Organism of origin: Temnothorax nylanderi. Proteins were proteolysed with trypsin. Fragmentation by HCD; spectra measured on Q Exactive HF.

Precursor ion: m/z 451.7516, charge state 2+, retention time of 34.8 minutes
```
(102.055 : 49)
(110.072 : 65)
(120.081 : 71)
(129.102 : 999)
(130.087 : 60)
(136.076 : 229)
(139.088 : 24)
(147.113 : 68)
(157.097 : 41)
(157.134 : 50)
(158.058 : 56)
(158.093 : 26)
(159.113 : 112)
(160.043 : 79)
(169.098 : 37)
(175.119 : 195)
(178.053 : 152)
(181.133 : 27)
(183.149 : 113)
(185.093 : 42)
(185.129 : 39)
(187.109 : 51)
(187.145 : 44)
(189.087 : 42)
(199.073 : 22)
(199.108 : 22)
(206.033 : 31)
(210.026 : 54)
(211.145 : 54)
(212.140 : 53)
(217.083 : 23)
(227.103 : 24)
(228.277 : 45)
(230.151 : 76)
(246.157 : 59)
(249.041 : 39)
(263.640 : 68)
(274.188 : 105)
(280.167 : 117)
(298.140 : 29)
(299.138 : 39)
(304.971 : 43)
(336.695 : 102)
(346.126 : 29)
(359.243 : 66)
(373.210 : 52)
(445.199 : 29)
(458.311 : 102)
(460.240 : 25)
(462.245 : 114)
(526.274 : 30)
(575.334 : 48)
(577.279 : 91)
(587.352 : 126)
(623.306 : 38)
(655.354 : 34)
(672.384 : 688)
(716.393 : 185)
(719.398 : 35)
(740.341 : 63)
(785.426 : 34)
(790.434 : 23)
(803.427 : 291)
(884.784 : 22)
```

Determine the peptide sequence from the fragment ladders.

The 2+ precursor at m/z 451.7516 corresponds to a neutral mass of 901.489 Da.

y ladder as read from the C-terminus, with water plus a proton (19.018) as the base:
y1 175.119: +156.101 = R
y2 246.157: +71.038 = A
y3 359.243: +113.086 = L/I
y4 458.311: +99.068 = V
y5 587.352: +129.041 = E
y6 716.393: +129.041 = E
y7 803.427: +87.034 = S
Taking the last y ion from MH+ leaves 99.07 = V

b ladder from the N-terminus, baseline proton = 1.007:
b2 187.109: +186.102 = a gap that could be S + V
b4 445.199: +258.090 = perhaps E + E

The matching sequence is VSEEVIAR, which has a calculated mass of 901.487 Da. Caveat: nothing in these steps tells L from I.

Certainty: firm
Ion assignments: {"102.055": "immonium E", "158.093": "y1-NH3+", "159.113": "a2+", "169.098": "b2-H2O+", "175.119": "y1+", "187.109": "b2+", "246.157": "y2+", "298.140": "b3-H2O+", "346.126": "int(SEE)", "359.243": "y3+", "445.199": "b4+", "458.311": "y4+", "587.352": "y5+", "716.393": "y6+", "785.426": "y7-H2O+", "803.427": "y7+"}